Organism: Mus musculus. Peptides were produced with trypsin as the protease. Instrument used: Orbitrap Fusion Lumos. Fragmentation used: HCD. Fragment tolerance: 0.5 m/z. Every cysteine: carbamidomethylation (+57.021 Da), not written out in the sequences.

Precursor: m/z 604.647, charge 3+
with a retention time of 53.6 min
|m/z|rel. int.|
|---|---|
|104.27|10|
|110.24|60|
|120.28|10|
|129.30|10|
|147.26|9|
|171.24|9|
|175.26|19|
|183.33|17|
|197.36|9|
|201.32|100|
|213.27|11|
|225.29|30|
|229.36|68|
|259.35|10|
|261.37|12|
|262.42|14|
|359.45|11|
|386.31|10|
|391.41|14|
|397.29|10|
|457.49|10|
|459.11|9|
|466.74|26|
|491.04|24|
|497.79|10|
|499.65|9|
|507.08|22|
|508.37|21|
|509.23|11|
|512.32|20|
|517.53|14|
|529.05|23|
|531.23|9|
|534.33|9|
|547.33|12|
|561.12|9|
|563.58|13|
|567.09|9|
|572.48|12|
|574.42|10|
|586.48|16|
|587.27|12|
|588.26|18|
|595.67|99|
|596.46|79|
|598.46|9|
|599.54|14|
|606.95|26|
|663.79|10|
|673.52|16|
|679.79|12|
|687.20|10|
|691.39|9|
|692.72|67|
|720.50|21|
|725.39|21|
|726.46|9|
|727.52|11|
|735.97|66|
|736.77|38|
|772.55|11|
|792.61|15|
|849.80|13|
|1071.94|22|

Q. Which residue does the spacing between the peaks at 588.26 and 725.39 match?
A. The observed gap, 137.13, agrees with the residue mass of histidine (H), 137.06.

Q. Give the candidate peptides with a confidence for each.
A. IDLSGNSISSIHNDALR (very high, 99%)

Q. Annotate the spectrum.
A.
ion	m/z
Imm-H	110.24
y1	175.26
a2	201.32
b2	229.36
y3	359.45
y9 2+	507.08
y10 2+	563.58
y5	588.26
y11 2+	606.95
y12 2+	663.79
b7	687.20
y13 2+	692.72
y6	725.39
y6 isotope	726.46
y14 2+	735.97
y15 2+	792.61

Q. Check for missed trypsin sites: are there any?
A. No site was missed.

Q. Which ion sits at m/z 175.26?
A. m/z: 175.26 | Ion: y1 | Description: the last residue (R), charge 1+

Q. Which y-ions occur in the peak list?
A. y1, y3, y5, y6, y9, y10, y11, y12, y13, y14 and y15.

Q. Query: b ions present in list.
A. b2 and b7.